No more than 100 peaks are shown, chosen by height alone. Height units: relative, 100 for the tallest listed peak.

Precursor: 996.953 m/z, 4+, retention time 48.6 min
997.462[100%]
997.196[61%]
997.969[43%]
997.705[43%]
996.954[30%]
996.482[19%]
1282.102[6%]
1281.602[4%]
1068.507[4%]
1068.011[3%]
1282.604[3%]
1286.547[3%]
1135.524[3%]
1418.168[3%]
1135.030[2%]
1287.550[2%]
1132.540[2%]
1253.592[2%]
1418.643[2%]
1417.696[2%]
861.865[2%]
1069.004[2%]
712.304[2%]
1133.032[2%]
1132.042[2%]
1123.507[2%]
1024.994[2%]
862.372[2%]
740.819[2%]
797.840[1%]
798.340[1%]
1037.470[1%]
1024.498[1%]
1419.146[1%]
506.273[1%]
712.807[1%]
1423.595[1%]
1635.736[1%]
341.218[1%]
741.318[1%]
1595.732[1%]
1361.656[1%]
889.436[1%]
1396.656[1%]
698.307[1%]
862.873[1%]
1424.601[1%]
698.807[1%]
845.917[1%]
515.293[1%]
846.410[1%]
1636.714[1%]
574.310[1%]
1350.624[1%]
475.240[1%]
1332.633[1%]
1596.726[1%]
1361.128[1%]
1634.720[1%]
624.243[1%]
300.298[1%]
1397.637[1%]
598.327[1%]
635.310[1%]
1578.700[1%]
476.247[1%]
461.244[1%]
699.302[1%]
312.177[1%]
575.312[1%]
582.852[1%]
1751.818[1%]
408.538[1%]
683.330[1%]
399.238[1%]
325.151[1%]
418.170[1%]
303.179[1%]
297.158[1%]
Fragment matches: 399.24 = internal RIE, 506.27 = y4, 635.31 = y5, 683.33 = y17^3, 712.30 = b11^2, 712.81 = b11^2 M+1, 740.82 = b12^2, 741.32 = b12^2 M+1, 797.84 = b13^2, 798.34 = b13^2 M+1, 861.87 = b14^2, 862.37 = b14^2 M+1, 862.87 = b14^2 M+2, 996.95 = precursor^4, 1024.50 = y17^2, 1024.99 = y17^2 M+1, 1068.01 = y18^2, 1068.51 = y18^2 M+1, 1069.00 = y18^2 M+2, 1132.04 = y19^2, 1132.54 = y19^2 M+1, 1133.03 = y19^2 M+2, 1281.60 = y22^2, 1282.10 = y22^2 M+1, 1282.60 = y22^2 M+2, 1286.55 = b10, 1287.55 = b10 M+1, 1423.60 = b11, 1424.60 = b11 M+1
Candidate peptides:
* [+42.0106]-MQSFREQSSYHGNQQSYPQEVHSSSRIEEFSPR - 90%
Mods: acetylation on the N-terminus | Theoretical neutral mass: 3983.7881 Da | Source protein: Transcription factor 20 (Tcf20, Q9EPQ8) | Protein positions: 1-33 | Species: Mus musculus | Precursor neutral mass: 3983.783 Da | Residues the ladder does not order: M1-Y10, Y17-E28, F30-R33

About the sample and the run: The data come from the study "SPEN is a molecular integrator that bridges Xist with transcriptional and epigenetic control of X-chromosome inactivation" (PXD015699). Sample from Mus musculus. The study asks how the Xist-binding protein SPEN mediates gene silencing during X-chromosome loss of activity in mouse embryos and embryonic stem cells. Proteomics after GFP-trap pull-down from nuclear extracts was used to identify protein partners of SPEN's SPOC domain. The sample: material: nuclear extract; extract: GFP-trap immunoprecipitate. The protease here was trypsin. The instrument was Q Exactive HF-X, and the fragmentation method was HCD.